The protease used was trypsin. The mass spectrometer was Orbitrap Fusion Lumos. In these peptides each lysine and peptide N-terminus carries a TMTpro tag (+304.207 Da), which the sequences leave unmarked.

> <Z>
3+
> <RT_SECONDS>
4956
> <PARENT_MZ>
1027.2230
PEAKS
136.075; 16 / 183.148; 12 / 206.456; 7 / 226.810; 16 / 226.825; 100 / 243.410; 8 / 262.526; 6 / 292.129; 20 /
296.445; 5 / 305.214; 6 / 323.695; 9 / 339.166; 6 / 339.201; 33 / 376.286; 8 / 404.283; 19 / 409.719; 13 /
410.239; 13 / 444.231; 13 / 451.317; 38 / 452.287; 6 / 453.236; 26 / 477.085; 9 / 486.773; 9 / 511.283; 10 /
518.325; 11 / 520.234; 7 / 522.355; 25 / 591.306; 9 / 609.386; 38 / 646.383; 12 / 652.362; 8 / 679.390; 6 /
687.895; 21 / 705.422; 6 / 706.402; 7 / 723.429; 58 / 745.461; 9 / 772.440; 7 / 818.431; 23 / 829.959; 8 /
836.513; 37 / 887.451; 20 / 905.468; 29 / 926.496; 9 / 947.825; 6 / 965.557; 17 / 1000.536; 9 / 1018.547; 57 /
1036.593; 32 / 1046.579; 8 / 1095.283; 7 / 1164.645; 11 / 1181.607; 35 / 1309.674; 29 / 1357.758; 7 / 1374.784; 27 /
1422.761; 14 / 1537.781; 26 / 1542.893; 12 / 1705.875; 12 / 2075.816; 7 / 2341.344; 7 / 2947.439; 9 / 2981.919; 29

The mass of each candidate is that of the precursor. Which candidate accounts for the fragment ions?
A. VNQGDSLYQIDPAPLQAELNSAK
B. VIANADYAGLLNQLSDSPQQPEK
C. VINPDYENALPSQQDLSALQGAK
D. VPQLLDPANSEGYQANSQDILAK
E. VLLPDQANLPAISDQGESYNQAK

Answer: A
Compare the matched b and y ions: 22 for A, 2 for B, 3 for C, 3 for D and 3 for E.

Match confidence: very strong
Peak assignments:
136.075  immonium Y
292.129  int YQ
305.214  cleaved tag
339.201  int PLQ
376.286  a1
404.283  b1
410.239  int APLQ
451.317  y1
518.325  b2
522.355  y2
609.386  y3
646.383  b3
652.362  int PLQAEL
679.390  y10-NH3 2+
687.895  y10 2+
705.422  y4-H2O
706.402  y4-NH3
723.429  y4
818.431  b5
836.513  y5
887.451  b6-H2O
905.468  b6
965.557  y6
1000.536  b7-H2O
1018.547  b7
1036.593  y7
1164.645  y8
1181.607  b8
1309.674  b9
1357.758  y10-NH3
1374.784  y10
1422.761  b10
1537.781  b11
1542.893  y12
1705.875  b13